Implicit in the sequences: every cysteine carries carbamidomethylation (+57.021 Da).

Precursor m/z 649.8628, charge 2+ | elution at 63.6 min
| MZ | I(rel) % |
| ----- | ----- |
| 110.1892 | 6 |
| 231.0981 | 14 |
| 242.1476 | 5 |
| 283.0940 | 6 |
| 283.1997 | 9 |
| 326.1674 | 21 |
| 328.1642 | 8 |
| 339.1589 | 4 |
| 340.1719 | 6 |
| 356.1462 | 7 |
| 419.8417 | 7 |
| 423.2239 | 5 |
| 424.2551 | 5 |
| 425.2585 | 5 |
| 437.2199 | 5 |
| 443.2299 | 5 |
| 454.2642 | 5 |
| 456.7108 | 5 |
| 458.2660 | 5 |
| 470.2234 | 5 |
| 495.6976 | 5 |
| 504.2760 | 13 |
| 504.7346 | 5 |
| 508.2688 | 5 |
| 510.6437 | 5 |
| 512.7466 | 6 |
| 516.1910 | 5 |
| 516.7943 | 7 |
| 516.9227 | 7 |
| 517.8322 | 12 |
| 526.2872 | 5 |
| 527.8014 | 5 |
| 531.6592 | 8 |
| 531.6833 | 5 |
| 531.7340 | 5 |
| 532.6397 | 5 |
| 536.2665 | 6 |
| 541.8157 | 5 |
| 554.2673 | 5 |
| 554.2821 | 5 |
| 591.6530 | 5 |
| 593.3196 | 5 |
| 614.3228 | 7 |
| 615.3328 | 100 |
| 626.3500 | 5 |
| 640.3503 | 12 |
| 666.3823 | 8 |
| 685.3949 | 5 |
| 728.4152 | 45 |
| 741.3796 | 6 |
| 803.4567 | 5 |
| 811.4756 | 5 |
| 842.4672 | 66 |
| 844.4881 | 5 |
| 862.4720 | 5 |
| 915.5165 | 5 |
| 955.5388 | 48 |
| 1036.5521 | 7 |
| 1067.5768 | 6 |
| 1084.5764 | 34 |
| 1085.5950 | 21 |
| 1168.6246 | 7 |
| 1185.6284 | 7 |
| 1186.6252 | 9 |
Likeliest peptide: ITELNLPEELK
Match confidence: very strong, 99%
Elemental formula: C58H99N13O20
Mass error: -1.5 ppm
Intensity explained: 53%
Cleavages seen: 6 of 10
Organism: Bos taurus
Precursor neutral mass: 1297.711 Da
Residues whose order the peaks leave open: P7-K11
Ions assigned: {"y5": 615.33, "y6": 728.42, "y7": 842.47, "y8": 955.54, "y9": 1084.58, "y10": 1185.63, "y10++": 593.32, "b3-H2O": 326.17, "b5-NH3": 554.28, "b6-H2O": 666.38, "int. TE": 231.10, "int. PEE": 356.15, "y10 isotope": 1186.63}

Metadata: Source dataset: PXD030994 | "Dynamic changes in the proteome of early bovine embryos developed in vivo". Taxonomy: Bos taurus. The sample was digested using trypsin. Run on timsTOF Pro.